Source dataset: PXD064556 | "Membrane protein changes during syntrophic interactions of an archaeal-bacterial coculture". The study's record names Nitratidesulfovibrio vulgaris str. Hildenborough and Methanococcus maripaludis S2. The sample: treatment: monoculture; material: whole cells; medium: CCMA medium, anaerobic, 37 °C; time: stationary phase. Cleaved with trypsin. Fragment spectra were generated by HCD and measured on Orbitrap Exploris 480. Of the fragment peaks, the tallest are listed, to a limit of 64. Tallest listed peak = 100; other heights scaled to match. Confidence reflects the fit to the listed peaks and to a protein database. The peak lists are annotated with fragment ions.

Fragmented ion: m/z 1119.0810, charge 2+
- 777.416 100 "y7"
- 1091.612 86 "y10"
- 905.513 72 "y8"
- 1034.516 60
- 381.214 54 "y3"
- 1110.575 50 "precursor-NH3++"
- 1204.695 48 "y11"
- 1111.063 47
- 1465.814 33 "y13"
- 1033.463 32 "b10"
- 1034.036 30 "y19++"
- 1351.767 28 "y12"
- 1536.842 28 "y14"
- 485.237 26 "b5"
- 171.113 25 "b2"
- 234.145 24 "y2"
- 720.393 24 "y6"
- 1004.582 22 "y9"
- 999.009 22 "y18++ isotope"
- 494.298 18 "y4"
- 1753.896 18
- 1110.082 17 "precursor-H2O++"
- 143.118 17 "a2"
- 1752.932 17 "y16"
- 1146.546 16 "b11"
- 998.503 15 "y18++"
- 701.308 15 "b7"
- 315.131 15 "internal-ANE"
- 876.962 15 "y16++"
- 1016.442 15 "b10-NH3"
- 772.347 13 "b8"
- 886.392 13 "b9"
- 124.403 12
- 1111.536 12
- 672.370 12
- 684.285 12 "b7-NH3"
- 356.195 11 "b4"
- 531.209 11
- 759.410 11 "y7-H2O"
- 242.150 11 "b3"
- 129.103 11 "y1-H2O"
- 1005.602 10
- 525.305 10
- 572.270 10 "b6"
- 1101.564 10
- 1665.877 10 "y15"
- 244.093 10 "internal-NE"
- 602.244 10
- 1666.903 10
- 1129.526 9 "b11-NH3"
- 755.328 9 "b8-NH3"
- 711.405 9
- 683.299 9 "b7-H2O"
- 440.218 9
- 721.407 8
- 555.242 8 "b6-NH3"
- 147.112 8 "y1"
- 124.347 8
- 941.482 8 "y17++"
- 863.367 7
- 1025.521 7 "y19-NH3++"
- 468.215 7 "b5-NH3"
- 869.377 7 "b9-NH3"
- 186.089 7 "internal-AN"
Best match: AVANESEANFISVKGPEIFSK
Confidence: very high
Other contenders: nothing close
Modifications: none | Precursor error: +4.4 ppm | Intensity explained: 80% | Cleavages seen: 18 of 20 | Observed mass: 2236.147 Da